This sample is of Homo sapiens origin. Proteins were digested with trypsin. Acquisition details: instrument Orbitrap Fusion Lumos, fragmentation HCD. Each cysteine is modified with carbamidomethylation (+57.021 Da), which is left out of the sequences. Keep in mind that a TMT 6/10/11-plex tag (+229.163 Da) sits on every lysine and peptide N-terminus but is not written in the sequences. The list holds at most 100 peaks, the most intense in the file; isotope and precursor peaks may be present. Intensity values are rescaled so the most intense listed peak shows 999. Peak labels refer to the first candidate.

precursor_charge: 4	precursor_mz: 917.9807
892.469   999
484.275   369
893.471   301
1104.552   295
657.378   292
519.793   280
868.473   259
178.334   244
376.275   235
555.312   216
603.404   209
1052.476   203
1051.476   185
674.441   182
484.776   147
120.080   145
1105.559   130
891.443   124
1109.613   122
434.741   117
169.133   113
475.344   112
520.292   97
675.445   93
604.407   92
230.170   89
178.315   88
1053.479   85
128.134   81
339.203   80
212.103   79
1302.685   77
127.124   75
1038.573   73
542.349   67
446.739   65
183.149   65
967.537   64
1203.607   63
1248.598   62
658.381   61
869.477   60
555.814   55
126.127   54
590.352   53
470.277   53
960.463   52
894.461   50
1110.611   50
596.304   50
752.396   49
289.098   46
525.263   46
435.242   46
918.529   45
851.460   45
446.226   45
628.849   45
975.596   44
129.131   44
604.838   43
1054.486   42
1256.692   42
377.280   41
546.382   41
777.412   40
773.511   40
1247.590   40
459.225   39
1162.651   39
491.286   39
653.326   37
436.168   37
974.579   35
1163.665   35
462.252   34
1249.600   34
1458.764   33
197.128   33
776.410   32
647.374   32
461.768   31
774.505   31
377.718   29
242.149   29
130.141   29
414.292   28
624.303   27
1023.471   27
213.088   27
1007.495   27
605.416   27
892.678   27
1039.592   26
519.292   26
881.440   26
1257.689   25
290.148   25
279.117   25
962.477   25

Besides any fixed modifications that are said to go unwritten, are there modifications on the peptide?
No modifications to list.

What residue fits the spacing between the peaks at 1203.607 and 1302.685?
The peaks are 99.078 apart, matching valine (V) with residue mass 99.068.

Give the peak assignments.
y4 = 462.252; y8 = 892.469; y8^2 = 446.739; y9 +D = 1007.495; y10 +P = 1104.552; y11 +V = 1203.607; y12 +V = 1302.685; y14 +GV = 1458.764; b2 +AL = 414.292; b3 +Q = 542.349; b4 +D = 657.378; b6 +PN = 868.473; b7 +V = 967.537; b8 +A = 1038.573; b9 +A = 1109.613; b10 +F = 1256.692; b6-NH3 = 851.460; internal-VAA = 242.149; internal-AAF = 290.148; internal-PIQ = 339.203; internal-PIQGE = 525.263; internal-PIQGEA = 596.304; imm F = 120.080; cleaved tag = 230.170; tag reporter = 126.127; tag reporter = 127.124; tag reporter = 128.134; tag reporter = 129.131; tag reporter = 130.141; b4 M+1 = 658.381; b6 M+1 = 869.477; y8 M+1 = 893.471; y10 M+1 = 1105.559; b9 M+1 = 1110.611; b10 M+1 = 1257.689

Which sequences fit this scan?
ALQDPNVAAFMVEPIQGEAGVVVPDPGYLMGVR
ID confidence: firm
Probable co-eluting peptide: FNVGEDCPVFDGLFEFCQLSTGGSVAGAVK, charge 4, m/z 917.21; its peaks: y1 = 376.275; y2 = 475.344; y3 = 546.382; b3 = 590.352; y4 = 603.404; b4 = 647.374; y5 = 674.441; y6 = 773.511; b5 = 776.410; b6 = 891.443; y9 = 974.579; b7 = 1051.476; b9 = 1247.590